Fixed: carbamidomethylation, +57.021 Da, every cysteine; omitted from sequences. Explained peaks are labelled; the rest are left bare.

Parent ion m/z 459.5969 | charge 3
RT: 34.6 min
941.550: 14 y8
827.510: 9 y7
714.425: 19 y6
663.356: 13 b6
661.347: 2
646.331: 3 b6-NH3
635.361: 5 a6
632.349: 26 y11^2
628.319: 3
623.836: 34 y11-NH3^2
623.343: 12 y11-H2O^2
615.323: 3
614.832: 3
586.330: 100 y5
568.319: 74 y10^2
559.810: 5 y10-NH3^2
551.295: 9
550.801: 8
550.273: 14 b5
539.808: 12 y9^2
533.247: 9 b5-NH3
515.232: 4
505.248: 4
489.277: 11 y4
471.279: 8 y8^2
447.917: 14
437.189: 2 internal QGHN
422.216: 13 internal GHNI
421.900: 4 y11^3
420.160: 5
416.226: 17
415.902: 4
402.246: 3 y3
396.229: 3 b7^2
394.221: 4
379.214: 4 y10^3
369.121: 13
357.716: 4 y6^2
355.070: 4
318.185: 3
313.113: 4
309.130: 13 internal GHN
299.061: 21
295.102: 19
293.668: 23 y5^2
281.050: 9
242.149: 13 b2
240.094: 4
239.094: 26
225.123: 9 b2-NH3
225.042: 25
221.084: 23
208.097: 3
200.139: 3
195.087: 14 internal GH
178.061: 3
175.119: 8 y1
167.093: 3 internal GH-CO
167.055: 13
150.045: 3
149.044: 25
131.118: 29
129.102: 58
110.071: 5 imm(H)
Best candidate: LQGHNIKPSVQR [0.99]
Modified residues: none
Chemical formula: C59H101N21O17
Monoisotopic mass: 1375.7684 Da
Error: +0.3 ppm
Explained intensity: 57%
Bond coverage: 10 of 11
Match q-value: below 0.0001
Precursor neutral mass: 1375.769 Da
Residues whose order the peaks leave open: V10-Q11

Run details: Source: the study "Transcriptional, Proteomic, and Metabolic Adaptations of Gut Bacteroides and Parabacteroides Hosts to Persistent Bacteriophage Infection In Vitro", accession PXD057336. The digest was prepared with trypsin. Acquired on Orbitrap Exploris 480 with HCD.